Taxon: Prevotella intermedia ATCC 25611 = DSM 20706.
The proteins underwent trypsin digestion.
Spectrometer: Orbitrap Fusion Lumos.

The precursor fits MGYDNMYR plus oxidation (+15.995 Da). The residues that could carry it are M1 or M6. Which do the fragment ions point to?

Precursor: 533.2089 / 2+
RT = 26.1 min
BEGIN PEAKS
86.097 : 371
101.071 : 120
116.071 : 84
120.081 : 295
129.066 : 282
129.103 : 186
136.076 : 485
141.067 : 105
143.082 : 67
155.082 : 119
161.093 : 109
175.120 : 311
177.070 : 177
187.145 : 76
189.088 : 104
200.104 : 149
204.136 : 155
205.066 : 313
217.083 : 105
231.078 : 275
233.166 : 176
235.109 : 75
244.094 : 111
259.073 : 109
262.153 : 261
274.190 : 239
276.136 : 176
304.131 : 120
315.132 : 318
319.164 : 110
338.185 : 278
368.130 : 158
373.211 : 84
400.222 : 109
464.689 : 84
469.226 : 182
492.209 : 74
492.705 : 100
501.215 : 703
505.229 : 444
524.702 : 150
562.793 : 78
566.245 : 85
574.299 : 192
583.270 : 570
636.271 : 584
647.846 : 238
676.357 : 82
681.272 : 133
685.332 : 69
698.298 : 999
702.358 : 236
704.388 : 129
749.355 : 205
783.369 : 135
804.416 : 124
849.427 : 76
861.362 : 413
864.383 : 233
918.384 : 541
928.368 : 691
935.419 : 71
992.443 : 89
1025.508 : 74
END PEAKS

Take y4 at 583.270, y5 at 698.298 and y7 at 918.384: this evidence fits M1 and not M6. Modified at M1: M[Oxidation]GYDNMYR.

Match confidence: almost certain, 99%
Fragment annotation: 175.12 y1 | 338.19 y2 | 469.23 y3 | 583.27 y4 | 698.30 y5 | 861.36 y6 | 918.38 y7 | 205.07 b2 | 368.13 b3 | 566.25 y4-NH3 | 681.27 y5-NH3 | 141.07 b2-CH4SO | 304.13 b3-CH4SO | 177.07 a2 | 501.22 precursor-CH4SO^2 | 524.70 precursor-NH3^2 | 136.08 imm. Y